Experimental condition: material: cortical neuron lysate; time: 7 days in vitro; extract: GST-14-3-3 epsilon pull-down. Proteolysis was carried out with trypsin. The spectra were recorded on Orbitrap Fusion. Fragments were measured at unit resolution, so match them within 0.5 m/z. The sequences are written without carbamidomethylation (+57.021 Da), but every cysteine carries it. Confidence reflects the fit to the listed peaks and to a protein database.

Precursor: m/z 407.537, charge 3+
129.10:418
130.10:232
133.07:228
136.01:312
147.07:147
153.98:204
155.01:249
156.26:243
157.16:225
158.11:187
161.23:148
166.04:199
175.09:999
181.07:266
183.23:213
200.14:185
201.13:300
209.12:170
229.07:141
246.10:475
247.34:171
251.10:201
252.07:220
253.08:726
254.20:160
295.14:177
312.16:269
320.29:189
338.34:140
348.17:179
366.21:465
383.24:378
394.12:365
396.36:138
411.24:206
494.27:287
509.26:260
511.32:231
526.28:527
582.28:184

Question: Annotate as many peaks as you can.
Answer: 175.09 y1+ +R | 312.16 y2+ +H | 383.24 y3+ +A | 511.32 y4+ +Q | 582.28 y5+ +A | 411.24 b3+ +CLH | 526.28 b4+ +D | 320.29 b5++ +I | 295.14 y2-NH3+ | 366.21 y3-NH3+ | 494.27 y4-NH3+ | 133.07 a1+ | 246.10 a2+

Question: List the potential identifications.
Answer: CLHDIAQAHR (firm, 99%)

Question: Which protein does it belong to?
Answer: AKT1 substrate 1 (Proline-rich) (Predicted), isoform CRA_e (Akt1s1_predicted, A6JAT0), residues 146 to 155 (not unique: other genes encoding it, 1).

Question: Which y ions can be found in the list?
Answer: y1, y2, y3, y4 and y5.

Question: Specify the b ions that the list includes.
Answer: b3, b4 and b5.